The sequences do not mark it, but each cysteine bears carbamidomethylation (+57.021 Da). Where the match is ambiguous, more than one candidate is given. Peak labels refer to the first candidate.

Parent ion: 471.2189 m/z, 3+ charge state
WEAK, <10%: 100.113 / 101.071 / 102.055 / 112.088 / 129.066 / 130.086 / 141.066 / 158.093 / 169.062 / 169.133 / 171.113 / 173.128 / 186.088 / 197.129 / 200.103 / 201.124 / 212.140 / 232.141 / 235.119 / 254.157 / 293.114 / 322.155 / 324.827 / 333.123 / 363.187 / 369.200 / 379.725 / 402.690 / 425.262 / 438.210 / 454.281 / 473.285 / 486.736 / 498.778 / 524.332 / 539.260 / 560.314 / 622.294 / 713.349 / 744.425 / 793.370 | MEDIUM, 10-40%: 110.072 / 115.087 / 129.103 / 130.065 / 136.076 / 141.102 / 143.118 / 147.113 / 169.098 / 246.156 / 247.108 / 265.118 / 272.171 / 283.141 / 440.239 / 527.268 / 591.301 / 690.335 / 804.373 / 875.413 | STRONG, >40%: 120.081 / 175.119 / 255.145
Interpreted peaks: 102.055 [a(1)+], 110.072 [imm. H], 112.088 [imm. R-NH3], 120.081 [imm. F], 136.076 [imm. Y], 141.102 [PA-CO internal], 158.093 [y(1)-NH3+], 169.098 [PA internal], 175.119 [y(1)+], 186.088 [AN internal], 232.141 [y(2)+], 265.118 [a(2)+], 283.141 [PAN internal], 293.114 [b(2)+], 324.827 [y(9)+++], 369.200 [y(3)+], 402.690 [y(7)++], 438.210 [y(8)++], 440.239 [y(4)+], 486.736 [y(9)++], 527.268 [y(5)+], 690.335 [y(6)+], 804.373 [y(7)+], 875.413 [y(8)+]
Plausible peptides: {"EYFPANYSAHGR": "high, 99%"}
Molecular formula: C64H86N18O19 | Calculated mass: 1410.6317 Da | Explained intensity: 51% | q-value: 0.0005 | Stretches of unproven order: E1-Y2

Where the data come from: Proteins were proteolysed with trypsin. How were the spectra acquired? On Q Exactive HF, using HCD.